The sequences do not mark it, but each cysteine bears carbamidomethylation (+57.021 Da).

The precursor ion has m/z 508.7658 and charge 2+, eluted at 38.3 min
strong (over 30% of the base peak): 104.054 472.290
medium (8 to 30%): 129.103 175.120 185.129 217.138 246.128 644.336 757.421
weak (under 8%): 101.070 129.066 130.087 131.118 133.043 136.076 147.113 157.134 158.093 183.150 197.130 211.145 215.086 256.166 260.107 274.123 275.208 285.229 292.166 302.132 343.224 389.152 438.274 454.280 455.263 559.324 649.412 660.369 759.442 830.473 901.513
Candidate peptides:
* GAMLGDPSIR | 0.99
Mass error: +4.9 ppm
Intensity explained: 60%
Backbone bonds with an ion: 5 of 9
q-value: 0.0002
Order not shown by the fragments: G1-A2, G5-D6, P7-I9
Matched peaks: 472.290 y4; 104.054 imm. M; 644.336 y6; 175.120 y1; 757.421 y7; 260.107 b3; 101.070 a2; 455.263 y4-17; 129.066 b2; 158.093 y1-17; 454.280 y4-18

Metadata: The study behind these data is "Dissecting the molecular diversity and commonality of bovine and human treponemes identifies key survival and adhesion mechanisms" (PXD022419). Recorded for this sample: organism: Treponema sp. T19; material: cell pellet. Protease: trypsin. These spectra were measured on Q Exactive.